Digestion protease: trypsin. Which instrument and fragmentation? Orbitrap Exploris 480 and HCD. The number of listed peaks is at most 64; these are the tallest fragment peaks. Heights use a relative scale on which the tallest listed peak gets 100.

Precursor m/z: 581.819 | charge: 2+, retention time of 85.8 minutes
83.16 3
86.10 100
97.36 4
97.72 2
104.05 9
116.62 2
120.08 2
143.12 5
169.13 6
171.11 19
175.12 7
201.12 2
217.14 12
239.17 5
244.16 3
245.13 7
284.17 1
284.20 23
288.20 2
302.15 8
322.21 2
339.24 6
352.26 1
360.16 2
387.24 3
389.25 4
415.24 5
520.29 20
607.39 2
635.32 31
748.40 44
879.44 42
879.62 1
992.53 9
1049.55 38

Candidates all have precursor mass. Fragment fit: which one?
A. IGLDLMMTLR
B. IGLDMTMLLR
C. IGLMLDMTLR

Option C. How many b and y ions does each candidate match? 9 for A, 7 for B and 12 for C.

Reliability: confident, 99%
Peak assignments:
86.10  imm(L/I)
104.05  imm(M)
143.12  a2
171.11  b2
175.12  y1
217.14  internal LM-CO
245.13  internal LM
284.20  b3
288.20  y2
302.15  internal GLM
360.16  internal MLD
387.24  a4
389.25  y3
415.24  b4
520.29  y4
635.32  y5
748.40  y6
879.44  y7
992.53  y8
1049.55  y9